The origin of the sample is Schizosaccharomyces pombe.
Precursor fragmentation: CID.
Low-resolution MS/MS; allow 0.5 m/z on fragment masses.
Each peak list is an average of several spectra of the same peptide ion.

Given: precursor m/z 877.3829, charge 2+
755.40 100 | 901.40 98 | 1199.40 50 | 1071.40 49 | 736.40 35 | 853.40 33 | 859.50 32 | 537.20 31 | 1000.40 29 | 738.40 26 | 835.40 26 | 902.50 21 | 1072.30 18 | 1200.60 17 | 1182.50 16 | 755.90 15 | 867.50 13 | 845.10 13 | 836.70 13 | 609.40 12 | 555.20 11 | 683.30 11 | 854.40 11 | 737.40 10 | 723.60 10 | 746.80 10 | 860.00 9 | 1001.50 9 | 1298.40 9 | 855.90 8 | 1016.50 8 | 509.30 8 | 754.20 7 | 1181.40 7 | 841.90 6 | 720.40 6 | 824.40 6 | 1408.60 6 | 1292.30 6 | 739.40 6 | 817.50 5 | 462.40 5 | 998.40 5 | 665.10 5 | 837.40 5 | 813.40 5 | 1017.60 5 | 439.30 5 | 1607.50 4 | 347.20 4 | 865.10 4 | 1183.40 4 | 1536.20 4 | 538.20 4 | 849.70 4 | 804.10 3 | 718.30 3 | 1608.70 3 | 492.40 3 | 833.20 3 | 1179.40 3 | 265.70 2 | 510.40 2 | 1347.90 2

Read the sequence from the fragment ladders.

The uncharged mass of the precursor at m/z 877.3829 (2+) is 1752.751 Da.

y series, read from the C-terminus, starting from water plus a proton (19.018):
y 347.20: +328.18 = an unassigned stretch
y 462.40: +115.20 = D
y 609.40: +147.00 = a mass that would fit F, or M(+15.99)
y 738.40: +129.00 = E
y 901.40: +163.00 = Y
y 1000.40: +99.00 = V
y 1071.40: +71.00 = A
y 1199.40: +128.00 = K/Q
y 1298.40: +99.00 = V
MH+ exceeds the last y ion by 455.36, corresponding to an unassigned stretch

b ions: N-terminus first, starting mass one proton (1.007):
b 555.20: +554.19 = an unassigned stretch
b 683.30: +128.10 = K/Q
b 754.20: +70.90 = A
b 853.40: +99.20 = V
b 1016.50: +163.10 = Y
b 1607.50: +591.00 = an unassigned stretch
Between the last b ion and the whole peptide (MH+ - H2O): 128.25 = K/Q

Across the two ladders, b 1607.50 to the complement of y 347.20: 199.93 = a gap, perhaps A + E, or C + P, or L/I + S, or T + V

Result: (455.36 Da)V(K/Q)AVYE(147.00 Da)D(199.93 Da)(K/Q), incomplete where a mass is shown.

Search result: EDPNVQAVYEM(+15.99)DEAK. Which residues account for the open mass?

- EDPN: calculated 455.165, observed 455.36
- M(+15.99): calculated 147.035, observed 147.00
- EA: calculated 200.080, observed 199.93
Peptide mass: 1752.751 Da (calculated).

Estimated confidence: 0.99
Annotation: 347.20 y3 | 462.40 y4 | 537.20 b5-H2O | 555.20 b5 | 609.40 y5 | 683.30 b6 | 720.40 y6-H2O | 736.40 b7-H2O | 737.40 b7-H2O isotope | 738.40 y6 | 739.40 y6 isotope | 754.20 b7 | 755.40 y13^2+ | 835.40 b8-H2O | 853.40 b8 | 854.40 b8 isotope | 901.40 y7 | 902.50 y7 isotope | 998.40 b9-H2O | 1000.40 y8 | 1001.50 y8 isotope | 1016.50 b9 | 1017.60 b9 isotope | 1071.40 y9 | 1072.30 y9 isotope | 1182.50 y10-NH3 | 1183.40 y10-NH3 isotope | 1199.40 y10 | 1200.60 y10 isotope | 1298.40 y11 | 1607.50 b14 | 1608.70 b14 isotope